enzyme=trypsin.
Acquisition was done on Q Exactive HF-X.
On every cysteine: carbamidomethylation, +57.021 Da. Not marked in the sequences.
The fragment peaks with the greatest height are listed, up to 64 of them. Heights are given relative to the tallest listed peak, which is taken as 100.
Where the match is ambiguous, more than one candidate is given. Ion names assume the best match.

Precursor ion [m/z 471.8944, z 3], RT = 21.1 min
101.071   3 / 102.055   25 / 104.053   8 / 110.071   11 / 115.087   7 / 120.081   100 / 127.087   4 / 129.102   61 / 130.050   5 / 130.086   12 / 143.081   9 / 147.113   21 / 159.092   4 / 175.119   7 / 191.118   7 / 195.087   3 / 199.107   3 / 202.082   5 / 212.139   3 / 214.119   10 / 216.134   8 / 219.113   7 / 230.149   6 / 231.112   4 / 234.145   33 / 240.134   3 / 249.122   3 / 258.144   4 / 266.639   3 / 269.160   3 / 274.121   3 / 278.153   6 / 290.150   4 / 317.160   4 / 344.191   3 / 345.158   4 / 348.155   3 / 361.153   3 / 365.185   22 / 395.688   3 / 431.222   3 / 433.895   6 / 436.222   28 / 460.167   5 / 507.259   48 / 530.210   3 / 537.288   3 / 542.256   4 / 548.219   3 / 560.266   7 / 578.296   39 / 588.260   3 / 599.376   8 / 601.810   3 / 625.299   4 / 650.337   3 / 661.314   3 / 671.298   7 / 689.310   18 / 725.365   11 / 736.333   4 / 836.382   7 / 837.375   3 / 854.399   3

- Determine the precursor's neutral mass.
  Evaluating 3 × (m/z − 1.00728) gives 1412.661 Da.

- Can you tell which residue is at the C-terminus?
  K, lysine.

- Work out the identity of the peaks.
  [(147.113, "y1"), (234.145, "y2"), (365.185, "y3"), (436.222, "y4"), (507.259, "y5"), (578.296, "y6"), (725.365, "y7"), (854.399, "y8"), (230.149, "b2"), (344.191, "b3"), (431.222, "b4"), (560.266, "b5"), (689.310, "b6"), (345.158, "b6(2+)"), (836.382, "b7"), (129.102, "y1-H2O"), (130.086, "y1-NH3"), (216.134, "y2-H2O"), (348.155, "y3-NH3"), (837.375, "y8-NH3"), (212.139, "b2-H2O"), (542.256, "b5-H2O"), (671.298, "b6-H2O"), (661.314, "a6"), (115.087, "int(AA-CO)"), (143.081, "int(AA)"), (191.118, "int(FA-CO)"), (202.082, "int(NS)"), (214.119, "int(AAA)"), (219.113, "int(FA)"), (274.121, "int(AAM)"), (290.150, "int(FAA)"), (361.153, "int(AAMS)"), (460.167, "int(NSEE)"), (102.055, "E immonium"), (104.053, "M immonium"), (120.081, "F immonium")]

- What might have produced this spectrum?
    TKNSEEFAAAMSK 99%

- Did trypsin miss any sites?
  1 missed, following K2.

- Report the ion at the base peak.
  m/z 120.081: F immonium, the immonium ion of phenylalanine.

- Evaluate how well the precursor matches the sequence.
  With a calculated m/z of 471.8941, the error comes to +0.6 ppm.

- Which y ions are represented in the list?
  y1, y2, y3, y4, y5, y6, y7 and y8.